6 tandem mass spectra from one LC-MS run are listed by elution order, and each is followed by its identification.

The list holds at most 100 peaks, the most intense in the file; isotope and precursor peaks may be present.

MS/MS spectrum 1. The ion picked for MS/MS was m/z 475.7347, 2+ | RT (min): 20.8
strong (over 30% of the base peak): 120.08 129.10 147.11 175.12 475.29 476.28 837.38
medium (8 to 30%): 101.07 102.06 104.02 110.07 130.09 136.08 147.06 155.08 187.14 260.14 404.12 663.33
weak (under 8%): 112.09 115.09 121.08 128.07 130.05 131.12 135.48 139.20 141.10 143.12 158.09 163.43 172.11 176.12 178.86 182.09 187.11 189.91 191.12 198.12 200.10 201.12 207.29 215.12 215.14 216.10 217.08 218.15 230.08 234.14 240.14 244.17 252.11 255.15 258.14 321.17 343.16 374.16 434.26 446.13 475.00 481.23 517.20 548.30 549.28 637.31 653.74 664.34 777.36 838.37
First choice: IC[+71.0371]DNLSSK [90%]
Peak annotations: 129.10: y1-18, 130.09: y1-17, 147.11: y1, 234.14: y2, 260.14: a2, 321.17: y3, 343.16: int. DNL, 404.12: int. C[+71.0371]DN, 434.26: y4, 517.20: b4, 548.30: y5, 663.33: y6, 837.38: y7

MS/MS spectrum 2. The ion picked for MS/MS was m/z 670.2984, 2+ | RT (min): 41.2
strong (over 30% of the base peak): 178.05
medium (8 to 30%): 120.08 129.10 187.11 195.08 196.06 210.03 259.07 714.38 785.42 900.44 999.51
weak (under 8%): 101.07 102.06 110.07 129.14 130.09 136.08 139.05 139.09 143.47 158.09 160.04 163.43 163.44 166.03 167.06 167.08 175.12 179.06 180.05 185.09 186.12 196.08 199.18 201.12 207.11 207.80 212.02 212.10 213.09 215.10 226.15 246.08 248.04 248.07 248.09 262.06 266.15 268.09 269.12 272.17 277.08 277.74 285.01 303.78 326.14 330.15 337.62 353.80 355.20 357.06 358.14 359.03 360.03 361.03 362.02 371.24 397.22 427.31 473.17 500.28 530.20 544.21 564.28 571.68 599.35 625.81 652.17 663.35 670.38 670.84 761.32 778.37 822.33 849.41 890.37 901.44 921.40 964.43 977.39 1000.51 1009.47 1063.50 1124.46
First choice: EM[Oxidation]VDADVELM[Oxidation]R [90%]
Peak annotations: 102.06: a1, 158.09: y1-17, 175.12: y1, 213.09: b2-64, 259.07: b2-18, 277.08: b2, 358.14: b3-18, 371.24: y3-64, 473.17: b4-18, 500.28: y4-64, 544.21: b5-18, 564.28: y4, 599.35: y5-64, 663.35: y5, 714.38: y6-64, 778.37: y6, 849.41: y7, 900.44: y8-64, 901.44: y8-64 isotope, 964.43: y8, 999.51: y9-64, 1000.51: y9-64 isotope, 1063.50: y9

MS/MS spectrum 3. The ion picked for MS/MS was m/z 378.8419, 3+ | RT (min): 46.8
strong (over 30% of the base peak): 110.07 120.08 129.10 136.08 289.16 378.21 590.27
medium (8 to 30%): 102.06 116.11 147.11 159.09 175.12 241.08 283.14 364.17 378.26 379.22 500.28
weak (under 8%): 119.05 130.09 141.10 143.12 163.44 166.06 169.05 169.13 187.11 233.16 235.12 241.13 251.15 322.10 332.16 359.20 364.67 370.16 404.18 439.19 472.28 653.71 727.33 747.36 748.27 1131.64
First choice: YFPHWDNR [98%]
Peak annotations: 110.07: immonium H, 120.08: immonium F, 136.08: immonium Y, 159.09: immonium W, 175.12: y1, 235.12: int. PH, 283.14: a2, 289.16: y2, 364.17: y5^2+, 364.67: y5^2+ isotope, 404.18: y3, 590.27: y4, 727.33: y5

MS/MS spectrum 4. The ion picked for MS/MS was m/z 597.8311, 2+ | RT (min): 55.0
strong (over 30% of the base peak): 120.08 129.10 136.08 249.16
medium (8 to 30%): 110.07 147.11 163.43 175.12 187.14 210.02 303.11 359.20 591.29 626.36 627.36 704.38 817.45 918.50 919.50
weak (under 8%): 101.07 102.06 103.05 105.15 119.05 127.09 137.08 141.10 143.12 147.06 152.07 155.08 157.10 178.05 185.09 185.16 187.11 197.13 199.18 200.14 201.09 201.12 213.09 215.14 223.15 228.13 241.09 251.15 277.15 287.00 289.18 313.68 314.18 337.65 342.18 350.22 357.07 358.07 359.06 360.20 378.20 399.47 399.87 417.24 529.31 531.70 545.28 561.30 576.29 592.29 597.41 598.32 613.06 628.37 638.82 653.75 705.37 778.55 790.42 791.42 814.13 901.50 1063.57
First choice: LYTLLC[+71.0371]QAAK [90%]
Peak annotations: 101.07: immonium Q, 129.10: y1-18, 136.08: immonium Y, 137.08: immonium Y isotope, 147.11: y1, 200.14: y2-18, 201.12: y2-17, 249.16: a2, 277.15: b2, 289.18: y3, 303.11: int. C[+71.0371]Q, 378.20: b3, 417.24: y4, 591.29: y5, 592.29: y5 isotope, 704.38: y6, 817.45: y7, 918.50: y8, 919.50: y8 isotope, 1063.57: y9-18
Further peaks fit a co-eluting peptide: HIVLSGGSTM[Oxidation]YPGLPSR, charge 3, m/z 596.64; its peaks: 175.12: y1, 251.15: b2, 350.22: b3, 359.20: y3, 529.31: y5, 626.36: y6

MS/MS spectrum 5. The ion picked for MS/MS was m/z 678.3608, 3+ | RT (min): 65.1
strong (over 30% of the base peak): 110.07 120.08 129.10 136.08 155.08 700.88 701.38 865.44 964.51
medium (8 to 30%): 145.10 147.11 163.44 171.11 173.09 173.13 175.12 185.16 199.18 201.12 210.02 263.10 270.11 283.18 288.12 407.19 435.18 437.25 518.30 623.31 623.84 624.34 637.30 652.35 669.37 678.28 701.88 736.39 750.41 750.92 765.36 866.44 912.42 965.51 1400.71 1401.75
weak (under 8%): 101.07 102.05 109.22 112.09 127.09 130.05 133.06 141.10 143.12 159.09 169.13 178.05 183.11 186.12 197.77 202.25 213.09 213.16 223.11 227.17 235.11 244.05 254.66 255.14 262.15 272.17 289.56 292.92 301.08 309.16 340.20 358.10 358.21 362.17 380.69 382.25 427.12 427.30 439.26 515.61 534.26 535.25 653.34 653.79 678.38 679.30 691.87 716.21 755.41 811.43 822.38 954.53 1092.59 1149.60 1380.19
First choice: ATDFVVPGPGKVEISYTPR [99%]
Peak annotations: 102.05: immonium E, 112.09: immonium R-17, 120.08: immonium F, 136.08: immonium Y, 145.10: a2, 155.08: b2-18, 173.09: b2, 173.13: int. IS-28, 175.12: y1, 183.11: int. IS-18, 186.12: int. GK, 201.12: int. IS, 235.11: int. DF-28, 255.14: y2-17, 263.10: int. DF, 270.11: b3-18, 272.17: y2, 283.18: int. PGK, 288.12: b3, 340.20: int. GPGK, 362.17: int. DFV, 407.19: a4, 435.18: b4, 437.25: int. PGPGK, 534.26: b5, 623.31: y5, 623.84: y11^2+, 624.34: y11^2+ isotope, 652.35: y12^2+, 691.87: y13-18^2+, 700.88: y13^2+, 701.38: y13^2+ isotope, 701.88: y13^2+ 2nd isotope, 736.39: y6, 750.41: y14^2+, 750.92: y14^2+ isotope, 865.44: y7, 866.44: y7 isotope, 964.51: y8, 1092.59: y9

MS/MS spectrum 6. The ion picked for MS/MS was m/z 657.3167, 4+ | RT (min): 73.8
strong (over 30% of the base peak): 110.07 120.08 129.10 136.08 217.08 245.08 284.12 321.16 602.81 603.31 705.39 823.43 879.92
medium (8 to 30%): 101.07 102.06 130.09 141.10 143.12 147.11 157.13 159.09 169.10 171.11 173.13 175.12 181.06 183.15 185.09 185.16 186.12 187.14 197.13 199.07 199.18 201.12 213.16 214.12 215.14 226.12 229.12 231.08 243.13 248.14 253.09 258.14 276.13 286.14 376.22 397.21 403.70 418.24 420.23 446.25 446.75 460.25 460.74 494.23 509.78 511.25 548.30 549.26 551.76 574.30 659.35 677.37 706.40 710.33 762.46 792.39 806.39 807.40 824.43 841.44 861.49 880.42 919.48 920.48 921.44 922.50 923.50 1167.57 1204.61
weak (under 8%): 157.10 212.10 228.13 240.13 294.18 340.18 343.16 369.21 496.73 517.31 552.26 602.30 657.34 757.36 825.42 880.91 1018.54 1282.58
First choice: DELPADLNPLEHDFVEDKEVC[+71.0371]K [90%]
Peak annotations: 102.06: immonium E, 110.07: immonium H, 120.08: immonium F, 129.10: y1-18, 130.09: y1-17, 147.11: y1, 217.08: a2, 245.08: b2, 284.12: int. PAD, 321.16: y2, 343.16: int. DLN, 397.21: int. LPAD, 420.23: y3, 511.25: int. PADLN, 659.35: y5-18, 677.37: y5, 710.33: y11^2+, 792.39: y6, 879.92: y14^2+, 880.42: y14^2+ isotope, 880.91: y14^2+ 2nd isotope, 921.44: y7, 1167.57: y9

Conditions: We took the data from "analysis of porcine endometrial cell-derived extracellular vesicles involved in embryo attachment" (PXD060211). The biological material was derived from Sus scrofa domesticus. Sample details: strain: primary endometrial cells; material: extracellular vesicles from cell culture medium; medium: DMEM without fetal bovine serum. The proteins had been digested by trypsin. Instrument: Q Exactive.